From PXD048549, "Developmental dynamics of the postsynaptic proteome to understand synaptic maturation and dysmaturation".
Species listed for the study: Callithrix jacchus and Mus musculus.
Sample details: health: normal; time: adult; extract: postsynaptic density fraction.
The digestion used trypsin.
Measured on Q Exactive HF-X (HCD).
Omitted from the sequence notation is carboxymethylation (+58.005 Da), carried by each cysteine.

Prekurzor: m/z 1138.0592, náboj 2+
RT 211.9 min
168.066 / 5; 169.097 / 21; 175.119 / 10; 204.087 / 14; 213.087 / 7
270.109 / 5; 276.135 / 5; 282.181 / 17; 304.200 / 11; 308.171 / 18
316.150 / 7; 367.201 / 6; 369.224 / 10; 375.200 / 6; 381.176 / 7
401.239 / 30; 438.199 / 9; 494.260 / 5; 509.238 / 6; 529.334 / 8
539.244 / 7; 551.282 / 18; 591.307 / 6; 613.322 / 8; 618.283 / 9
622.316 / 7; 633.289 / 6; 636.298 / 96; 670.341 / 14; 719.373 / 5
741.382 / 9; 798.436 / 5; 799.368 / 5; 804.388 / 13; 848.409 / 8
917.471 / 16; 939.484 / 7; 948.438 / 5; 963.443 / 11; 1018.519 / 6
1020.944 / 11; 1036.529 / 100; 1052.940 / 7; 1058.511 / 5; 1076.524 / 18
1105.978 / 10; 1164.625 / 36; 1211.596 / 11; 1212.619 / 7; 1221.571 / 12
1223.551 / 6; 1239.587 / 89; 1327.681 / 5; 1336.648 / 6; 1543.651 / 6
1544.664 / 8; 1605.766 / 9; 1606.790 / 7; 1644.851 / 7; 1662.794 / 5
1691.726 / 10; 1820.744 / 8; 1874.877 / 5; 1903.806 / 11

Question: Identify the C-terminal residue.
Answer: Residue: threonine (T).

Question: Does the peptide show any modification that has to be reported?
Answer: Nope.

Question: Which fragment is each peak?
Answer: y4 401.239, y6 613.322, y7 670.341, y8 741.382, y10 939.484, y11 1036.529, b5 591.307, b6 719.373, b7 848.409, b8 963.443, b9 1076.524, b10 1239.587, b11 1336.648, b14 1605.766, b15 1662.794, b17 1874.877, y11-H2O 1018.519, b9-H2O 1058.511, b10-H2O 1221.571, a10 1211.596, int(PA) 169.097, int(PD) 213.087, int(GPD) 270.109, int(FQ) 276.135, int(PAL) 282.181, int(SDL) 316.150, int(PDPA) 381.176, int(PDPAL) 494.260, int(PTAGPD) 539.244

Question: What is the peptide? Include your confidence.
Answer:
- KSDLFQEDLYPPTAGPDPALT | 99%

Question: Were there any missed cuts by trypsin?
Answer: Total missed: 1 (after K1).